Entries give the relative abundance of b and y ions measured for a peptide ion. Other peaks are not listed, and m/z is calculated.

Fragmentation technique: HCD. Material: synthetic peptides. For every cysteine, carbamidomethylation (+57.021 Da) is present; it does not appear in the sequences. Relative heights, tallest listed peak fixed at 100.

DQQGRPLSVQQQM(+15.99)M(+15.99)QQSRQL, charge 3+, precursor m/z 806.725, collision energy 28
132.10 6 y1
244.09 50 b2
260.16 19 y2
372.15 11 b3
416.26 46 y3
441.73 15 b8²⁺
453.73 7 y7²⁺
491.26 15 b9²⁺
503.29 100 y4
527.24 19 y8²⁺
555.29 24 b10²⁺
585.27 67 b5
591.27 15 y9²⁺
619.32 26 b11²⁺
631.35 50 y5
655.30 15 y10²⁺
683.35 20 b12²⁺
719.33 15 y11²⁺
756.86 19 b13²⁺
759.41 48 y6
795.41 54 b7
830.38 11 b14²⁺
882.44 48 b8
906.45 41 y7
917.45 11 y15²⁺
958.44 11 b16²⁺
981.51 93 b9
1024.01 26 y17²⁺
1053.48 43 y8
1080.01 31 b18²⁺
1088.04 22 y18²⁺
1109.57 80 b10
1144.04 6 b19²⁺
1181.54 26 y9
1237.63 20 b11
1309.60 11 y10
1365.69 9 b12

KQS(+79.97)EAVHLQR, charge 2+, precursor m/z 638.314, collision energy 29
175.12 37 y1
257.16 62 b2
303.18 28 y2
416.26 51 y3
553.32 100 y4
652.39 47 y5
723.31 13 b6
723.43 54 y6
852.47 76 y7
860.37 14 b7
973.45 14 b8
1019.47 52 y8

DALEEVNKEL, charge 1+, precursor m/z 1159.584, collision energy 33
187.07 23 b2
261.14 1 y2
300.16 66 b3
389.24 37 y3
429.20 78 b4
503.28 40 y4
558.24 100 b5
602.35 15 y5
657.31 28 b6
731.39 10 y6
771.35 5 b7
860.44 5 y7
899.45 3 b8
973.52 2 y8
1028.49 36 b9
1044.56 3 y9

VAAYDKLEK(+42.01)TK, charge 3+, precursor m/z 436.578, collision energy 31
147.11 36 y1
171.11 55 b2
242.15 19 b3
248.16 27 y2
394.75 28 y6²⁺
418.27 30 y3
452.26 37 y7²⁺
533.79 83 y8²⁺
547.31 59 y4
569.31 97 y9²⁺
604.83 85 y10²⁺
660.39 100 y5
788.49 39 y6
903.51 80 y7
1066.58 29 y8

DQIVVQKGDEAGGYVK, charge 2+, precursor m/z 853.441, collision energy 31
147.11 11 y1
244.09 100 b2
246.18 9 y2
357.18 71 b3
409.24 2 y3
456.25 30 b4
466.27 4 y4
512.26 4 y10²⁺
523.29 10 y5
555.31 9 b5
576.29 2 y11²⁺
594.32 10 y6
625.82 5 y12²⁺
649.32 2 b13²⁺
675.36 11 y13²⁺
723.37 11 y7
731.90 9 y14²⁺
795.93 4 y15²⁺
838.39 5 y8
895.42 39 y9
983.52 2 b9
1023.51 29 y10
1112.56 1 b10
1151.57 21 y11
1250.64 37 y12
1297.64 2 b13
1349.71 21 y13
1462.79 4 y14

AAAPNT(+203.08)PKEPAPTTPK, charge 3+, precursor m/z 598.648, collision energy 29
143.08 100 b2
214.12 30 b3
244.17 59 y2
311.17 4 b4
345.21 6 y3
356.21 4 y7²⁺
542.27 5 b9²⁺
543.31 16 y5
711.40 25 y7
790.91 63 y13²⁺
826.43 29 y14²⁺
861.95 4 y15²⁺
1065.59 25 y10
1348.67 4 b12

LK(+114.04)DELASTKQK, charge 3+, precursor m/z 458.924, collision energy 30
147.11 19 y1
252.66 9 y4²⁺
275.17 24 y2
296.18 29 y5²⁺
331.70 23 y6²⁺
388.24 10 y7²⁺
403.27 17 y3
471.26 10 b3
504.31 28 y4
510.27 44 y9²⁺
591.35 100 y5
600.30 58 b4
631.34 37 y10²⁺
662.38 62 y6
713.38 49 b5
775.47 11 y7
784.42 9 b6
1019.54 8 y9

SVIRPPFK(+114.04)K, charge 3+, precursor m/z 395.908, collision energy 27
147.11 5 y1
187.11 8 b2
365.72 1 y5²⁺
389.25 3 y2
443.77 9 y6²⁺
456.29 1 b4
500.31 100 y7²⁺
536.32 2 y3
549.84 6 y8²⁺
633.37 2 y4
730.42 16 y5

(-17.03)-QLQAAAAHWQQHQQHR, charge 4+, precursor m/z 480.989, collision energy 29
175.12 10 y1
225.12 19 b2
284.65 2 y4²⁺
312.18 3 y2
353.18 56 b3
417.21 2 y6²⁺
424.22 12 b4
428.87 23 y9³⁺
440.24 8 y3
452.55 22 y10³⁺
476.23 59 y11³⁺
480.74 14 b9²⁺
481.24 24 y7²⁺
494.57 4 b13³⁺
495.26 2 b5
499.91 76 y12³⁺
523.59 100 y13³⁺
566.28 5 y14³⁺
568.30 11 y4
574.28 29 y8²⁺
642.81 23 y9²⁺
678.33 14 y10²⁺
705.35 7 y5
713.85 16 y11²⁺
749.36 7 y12²⁺
784.88 2 y13²⁺
833.41 2 y6
961.47 1 y7

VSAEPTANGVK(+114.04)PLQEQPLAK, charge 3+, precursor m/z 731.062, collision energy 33
147.11 6 y1
187.11 19 b2
218.15 11 y2
258.14 9 b3
331.23 2 y3
387.19 12 b4
428.29 48 y4
512.30 17 y9²⁺
556.35 7 y5
585.29 1 b6
633.36 14 y10²⁺
656.33 2 b7
685.39 15 y6
711.41 1 y12²⁺
768.43 3 y13²⁺
770.37 1 b8
803.95 4 y14²⁺
813.45 16 y7
827.39 4 b9
854.47 2 y15²⁺
903.00 33 y16²⁺
926.53 8 y8
1003.04 1 y18²⁺
1023.58 100 y9
1046.56 1 y19²⁺
1265.72 25 y10
1364.79 3 y11
1421.81 8 y12
1535.85 4 y13

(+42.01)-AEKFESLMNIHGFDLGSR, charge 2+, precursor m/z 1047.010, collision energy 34
175.12 12 y1
243.10 6 b2
262.15 5 y2
319.17 14 y3
371.19 14 b3
432.26 100 y4
501.26 9 y9²⁺
518.26 30 b4
547.28 13 y5
647.30 22 b5
694.35 9 y6
700.34 3 b12²⁺
723.86 3 y13²⁺
734.34 8 b6
751.37 65 y7
847.42 5 b7
861.92 3 y15²⁺
888.43 76 y8
925.96 8 y16²⁺
1001.52 22 y9
1092.50 4 b9
1115.56 35 y10
1205.59 3 b10
1246.60 40 y11
1342.65 9 b11
1359.68 15 y12
1399.67 3 b12
1446.72 30 y13
1575.76 19 y14
1661.76 4 b14
1722.83 11 y15